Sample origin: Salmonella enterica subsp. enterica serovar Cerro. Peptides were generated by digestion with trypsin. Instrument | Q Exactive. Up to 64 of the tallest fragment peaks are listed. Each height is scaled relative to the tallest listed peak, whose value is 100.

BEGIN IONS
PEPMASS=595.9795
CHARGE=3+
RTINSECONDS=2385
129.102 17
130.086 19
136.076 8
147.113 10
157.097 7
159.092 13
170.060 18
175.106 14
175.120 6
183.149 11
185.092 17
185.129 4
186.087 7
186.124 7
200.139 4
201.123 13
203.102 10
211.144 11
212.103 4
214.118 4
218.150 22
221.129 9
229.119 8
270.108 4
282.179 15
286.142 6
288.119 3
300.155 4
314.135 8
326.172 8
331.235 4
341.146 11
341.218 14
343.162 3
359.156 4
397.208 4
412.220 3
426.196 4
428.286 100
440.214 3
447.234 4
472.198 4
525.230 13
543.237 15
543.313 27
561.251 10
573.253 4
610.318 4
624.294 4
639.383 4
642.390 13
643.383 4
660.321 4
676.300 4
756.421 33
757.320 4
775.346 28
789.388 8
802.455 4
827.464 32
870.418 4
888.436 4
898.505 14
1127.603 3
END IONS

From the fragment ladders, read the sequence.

With m/z 595.9795 and charge 3+, the precursor has a neutral mass of 1784.917 Da.

The y ladder begins at 19.018 (water plus a proton) and is read from the C-terminus:
y1 147.113: +128.095 = K
y2 218.150: +71.037 = A
y3 331.235: +113.085 = L/I
y4 428.286: +97.051 = P
y5 543.313: +115.027 = D
y7 756.421: +213.108 = possibly G + R, or N + V (order not shown)
y8 827.464: +71.043 = A
y9 898.505: +71.041 = A
Taking the last y ion from MH+ leaves 887.42 = an unassigned stretch

Series: b; read from: N-terminus; start: a proton (1.007):
b2 203.102: +202.095 = possibly A + M, or C + V, or T + T (order not shown)
b? 561.251: +358.149 = an unassigned stretch
b? 660.321: +99.070 = V
b? 775.346: +115.025 = D
b? 888.436: +113.090 = L/I

Sequence with mass gaps: [202.095][358.149]VDLAA[213.108]DPLAK. Mass does not tell L from I, so L stands for either.

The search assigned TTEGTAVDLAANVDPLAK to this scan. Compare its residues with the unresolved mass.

The gap of 202.095 is TT, calculated 202.095.
The gap of 358.149 is EGTA, calculated 358.149.
The gap of 213.108 is NV, calculated 213.111.
Total: 1784.916 Da calculated, 1784.917 Da from the precursor.

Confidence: near certain, 99%
What each peak is:
y1-H2O: 129.102
y1-NH3: 130.086
y1: 147.113
a2: 175.106
internal PL-CO: 183.149
b2-H2O: 185.092
internal LA: 185.129
internal AN: 186.087
internal NV-CO: 186.124
y2-H2O: 200.139
y2-NH3: 201.123
b2: 203.102
internal PL: 211.144
internal NV: 214.118
y2: 218.150
internal DL: 229.119
internal TEG-H2O: 270.108
internal PLA: 282.179
internal AVD: 286.142
internal TEG: 288.119
internal DLA: 300.155
b3-H2O: 314.135
internal DPL: 326.172
y3: 331.235
internal EGTA: 359.156
internal DPLA: 397.208
internal NVDP: 426.196
y4: 428.286
b5-H2O: 472.198
b6-H2O: 543.237
y5: 543.313
b6: 561.251
b7: 660.321
y7: 756.421
b8: 775.346
y8: 827.464
b9-H2O: 870.418
b9: 888.436
y9: 898.505